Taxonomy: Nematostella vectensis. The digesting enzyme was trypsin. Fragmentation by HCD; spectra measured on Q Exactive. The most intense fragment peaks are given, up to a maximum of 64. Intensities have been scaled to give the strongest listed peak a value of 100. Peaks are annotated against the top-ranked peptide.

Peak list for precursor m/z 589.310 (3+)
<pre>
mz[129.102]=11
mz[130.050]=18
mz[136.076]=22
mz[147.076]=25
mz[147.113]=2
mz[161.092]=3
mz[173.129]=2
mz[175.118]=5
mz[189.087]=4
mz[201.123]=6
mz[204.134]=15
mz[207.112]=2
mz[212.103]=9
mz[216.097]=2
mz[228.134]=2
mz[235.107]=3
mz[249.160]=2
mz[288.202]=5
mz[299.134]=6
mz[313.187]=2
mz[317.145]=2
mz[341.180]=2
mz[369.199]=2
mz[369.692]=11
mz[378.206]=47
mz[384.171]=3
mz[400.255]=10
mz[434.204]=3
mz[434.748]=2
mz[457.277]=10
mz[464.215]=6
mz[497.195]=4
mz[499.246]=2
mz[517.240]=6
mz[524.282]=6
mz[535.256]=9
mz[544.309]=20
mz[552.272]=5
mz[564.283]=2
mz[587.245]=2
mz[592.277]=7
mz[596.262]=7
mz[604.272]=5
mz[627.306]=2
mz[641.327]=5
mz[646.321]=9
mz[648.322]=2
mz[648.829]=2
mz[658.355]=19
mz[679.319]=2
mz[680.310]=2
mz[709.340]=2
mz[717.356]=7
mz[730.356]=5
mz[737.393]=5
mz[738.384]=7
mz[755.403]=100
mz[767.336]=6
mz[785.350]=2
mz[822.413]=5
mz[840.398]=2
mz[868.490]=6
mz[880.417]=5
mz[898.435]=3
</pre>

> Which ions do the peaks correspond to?
- 147.113: y1 +K
- 204.134: y2 +G
- 400.255: y4 +PV
- 457.277: y5 +G
- 544.309: y6 +S
- 658.355: y7 +N
- 755.403: y8 +P
- 378.206: y8^2
- 868.490: y9 +L
- 434.748: y9^2
- 189.087: b2 +TS
- 317.145: b3 +Q
- 464.215: b4 +F
- 535.256: b5 +A
- 785.350: b7 +YS
- 898.435: b8 +L
- 129.102: y1-H2O
- 641.327: y7-NH3
- 737.393: y8-H2O
- 738.384: y8-NH3
- 369.199: y8-H2O^2
- 369.692: y8-NH3^2
- 299.134: b3-H2O
- 517.240: b5-H2O
- 680.310: b6-H2O
- 767.336: b7-H2O
- 880.417: b8-H2O
- 161.092: a2
- 173.129: SL-CO internal
- 201.123: SL internal
- 207.112: AY-CO internal
- 212.103: PN internal
- 216.097: SQ internal
- 235.107: AY internal
- 341.180: SGPV internal
- 434.204: SQFA internal
- 136.076: immonium Y

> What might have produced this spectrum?
TSQFAYSLLPNSGPVGK, 99%

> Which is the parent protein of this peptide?
Uncharacterized protein (NEMVEDRAFT_v1g240344, A7RS81), residues 75 to 91.

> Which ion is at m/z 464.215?
m/z 464.215 is assigned as b4, that is, the first 4 residues (TSQF), charge 1+.